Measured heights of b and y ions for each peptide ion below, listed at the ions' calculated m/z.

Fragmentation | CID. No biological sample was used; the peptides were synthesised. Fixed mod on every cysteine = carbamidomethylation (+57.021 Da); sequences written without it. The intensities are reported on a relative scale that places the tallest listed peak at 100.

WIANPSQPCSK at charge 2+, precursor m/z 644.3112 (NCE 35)
300.171 25 b2
353.663 2 y6²⁺
371.208 11 b3
394.175 1 y3
402.189 4 y7²⁺
459.211 2 y8²⁺
485.251 23 b4
491.228 64 y4
494.729 2 y9²⁺
582.303 3 b5
619.287 4 y5
669.336 4 b6
706.319 4 y6
797.394 29 b7
803.372 87 y7
917.415 37 y8
988.452 100 y9
1054.477 1 b9
1101.536 4 y10
1141.510 3 b10

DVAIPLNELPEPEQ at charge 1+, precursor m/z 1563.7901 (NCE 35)
599.267 33 y5
712.351 12 y6
841.394 2 y7
852.446 17 b8
955.437 5 y8
965.530 42 b9
1165.573 100 y10
1191.626 23 b11
1278.658 10 y11
1349.695 7 y12
1417.721 15 b13
1448.763 1 y13

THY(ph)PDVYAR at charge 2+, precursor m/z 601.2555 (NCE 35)
175.119 1 y1
239.114 35 b2
246.156 3 y2
409.219 12 y3
482.144 65 b3
508.288 41 y4
550.732 34 y8²⁺
579.196 13 b4
623.315 4 y5
694.223 21 b5
720.367 100 y6
793.292 7 b6
956.355 3 b7
963.397 69 y7
1027.392 4 b8

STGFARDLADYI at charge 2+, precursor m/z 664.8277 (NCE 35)
295.165 16 y2
393.177 2 b4
410.192 6 y3
464.214 2 b5
481.229 5 y4
517.749 18 b10²⁺
542.277 30 y9²⁺
570.788 7 y10²⁺
594.313 3 y5
599.280 100 b11²⁺
620.315 6 b6
621.312 5 y11²⁺
735.342 3 b7
848.426 22 b8
865.441 4 y7
919.463 30 b9
936.479 6 y8
1034.490 42 b10
1083.547 10 y9
1140.568 4 y10
1197.553 9 b11

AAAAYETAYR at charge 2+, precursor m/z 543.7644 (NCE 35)
175.119 4 y1
214.119 20 b3
285.156 29 b4
338.182 33 y2
401.690 6 y6²⁺
409.219 21 y3
437.209 2 y7²⁺
448.219 44 b5
472.727 55 y8²⁺
508.246 8 y9²⁺
510.267 40 y4
577.262 23 b6
639.310 71 y5
678.309 14 b7
749.346 20 b8
802.373 100 y6
873.410 29 y7
912.410 9 b9
944.447 29 y8

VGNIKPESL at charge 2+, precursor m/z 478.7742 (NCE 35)
157.097 6 b2
219.134 21 y2
271.140 25 b3
348.177 7 y3
384.224 48 b4
400.729 27 y7²⁺
413.227 11 b8²⁺
429.240 2 y8²⁺
445.229 36 y4
512.319 11 b5
573.324 100 y5
686.408 24 y6
738.414 34 b7
800.451 25 y7
825.446 35 b8
857.473 19 y8

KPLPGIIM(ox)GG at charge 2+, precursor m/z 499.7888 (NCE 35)
226.155 16 b2
280.096 26 y3
303.702 4 b6²⁺
339.239 71 b3
360.244 2 b7²⁺
393.180 27 y4
433.762 80 b8²⁺
436.292 7 b4
462.273 30 b9²⁺
493.313 19 b5
506.264 2 y5
563.286 7 y6
606.397 44 b6
660.339 100 y7
719.481 56 b7
773.423 28 y8
866.517 24 b8

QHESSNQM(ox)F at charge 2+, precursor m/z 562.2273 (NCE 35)
166.086 5 y1
266.125 3 b2
313.122 39 y2
342.141 1 b6²⁺
395.167 10 b3
406.170 13 b7²⁺
441.180 14 y3
479.688 100 b8²⁺
482.199 9 b4
498.198 3 y8²⁺
555.223 6 y4
642.255 9 y5
683.274 10 b6
729.287 9 y6
811.333 25 b7
858.330 6 y7
958.368 6 b8

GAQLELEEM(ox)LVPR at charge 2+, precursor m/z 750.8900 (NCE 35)
272.172 75 y2
370.208 1 b4
371.240 24 y3
484.324 4 y4
499.251 3 b5
566.289 2 y9²⁺
612.335 5 b6
631.360 6 y5
686.861 4 y11²⁺
722.379 2 y12²⁺
741.378 1 b7
760.402 4 y6
870.420 4 b8
889.445 6 y7
1002.529 7 y8
1017.456 7 b9
1130.540 20 b10
1131.571 17 y9
1229.608 100 b11
1326.661 1 b12
1372.714 5 y11

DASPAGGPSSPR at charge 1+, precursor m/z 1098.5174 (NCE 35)
543.289 1 y5
600.310 2 y6
657.331 2 y7
825.421 5 y9
827.353 1 b10
912.453 4 y10
983.490 100 y11

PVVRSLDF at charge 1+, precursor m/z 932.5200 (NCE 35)
452.298 4 b4
539.330 2 b5
652.414 4 b6
767.441 100 b7

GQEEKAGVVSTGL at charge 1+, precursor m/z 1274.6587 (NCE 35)
444.173 5 b4
572.267 11 b5
643.305 34 b6
700.326 10 b7
703.398 5 y8
799.394 61 b8
831.493 24 y9
898.463 100 b9
960.536 27 y10
985.495 31 b10
1086.543 58 b11
1089.579 11 y11
1143.564 27 b12

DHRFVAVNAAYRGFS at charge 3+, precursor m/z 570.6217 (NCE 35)
253.093 3 b2
278.635 2 b4²⁺
310.140 1 y3
315.156 1 y5²⁺
328.169 9 b5²⁺
350.674 3 y6²⁺
363.688 24 b6²⁺
386.193 3 y7²⁺
409.194 2 b3
413.222 48 b7²⁺
443.214 12 y8²⁺
466.241 15 y4
470.243 43 b8²⁺
492.749 12 y9²⁺
505.762 100 b9²⁺
528.267 2 y10²⁺
541.281 41 b10²⁺
556.263 3 b4
622.812 3 b11²⁺
629.304 51 y5
655.331 6 b5
700.341 63 y6
726.368 20 b6
729.386 19 y13²⁺
771.378 26 y7
802.908 26 b14²⁺
825.437 19 b7
885.421 26 y8
939.480 4 b8
984.490 2 y9
1010.517 1 b9
1055.527 2 y10

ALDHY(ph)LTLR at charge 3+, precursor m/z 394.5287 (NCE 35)
185.128 7 b2
288.203 3 y2
300.155 1 b3
373.186 1 y5²⁺
389.251 8 y3
441.715 2 y6²⁺
447.691 2 b7²⁺
499.229 100 y7²⁺
555.771 13 y8²⁺